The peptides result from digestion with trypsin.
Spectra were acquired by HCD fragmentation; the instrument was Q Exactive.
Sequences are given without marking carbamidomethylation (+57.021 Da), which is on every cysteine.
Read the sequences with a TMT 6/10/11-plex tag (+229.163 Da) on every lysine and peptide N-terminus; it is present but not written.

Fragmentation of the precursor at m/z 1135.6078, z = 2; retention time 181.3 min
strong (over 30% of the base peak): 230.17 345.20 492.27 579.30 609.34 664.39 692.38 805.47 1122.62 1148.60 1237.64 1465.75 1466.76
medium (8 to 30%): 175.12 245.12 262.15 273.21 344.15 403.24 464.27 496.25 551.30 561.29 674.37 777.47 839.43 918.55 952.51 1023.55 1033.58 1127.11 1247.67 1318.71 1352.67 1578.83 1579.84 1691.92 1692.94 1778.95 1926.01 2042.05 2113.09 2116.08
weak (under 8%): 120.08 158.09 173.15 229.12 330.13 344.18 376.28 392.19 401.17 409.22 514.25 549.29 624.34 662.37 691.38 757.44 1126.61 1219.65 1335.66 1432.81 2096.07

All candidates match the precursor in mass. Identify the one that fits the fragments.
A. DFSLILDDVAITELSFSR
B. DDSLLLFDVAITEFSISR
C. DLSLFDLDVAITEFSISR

A. Matched b and y ion counts: 26 for A, 15 for B and 17 for C.

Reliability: almost certain, 99%
Peak assignments:
120.08	imm F
158.09	y1-NH3
175.12	y1
229.12	internal-LD
230.17	intact tag
245.12	y2-NH3
262.15	y2
330.13	internal-DDV
344.15	internal-LDD
344.18	internal-ITE
345.20	b1
392.19	y3-NH3
401.17	internal-DDVA
409.22	y3
464.27	a2
492.27	b2
496.25	y4
551.30	a3
561.29	b3-H2O
579.30	b3
609.34	y5
664.39	a4
674.37	b4-H2O
692.38	b4
777.47	a5
805.47	b5
839.43	y7
918.55	b6
952.51	y8
1023.55	y9
1033.58	b7
1122.62	y10
1126.61	p-H2O²⁺
1127.11	p-H2O²⁺+i
1148.60	b8
1237.64	y11
1247.67	b9
1318.71	b10
1352.67	y12
1465.75	y13
1466.76	y13+i
1578.83	y14
1579.84	y14+i
1691.92	y15
1778.95	y16
1926.01	y17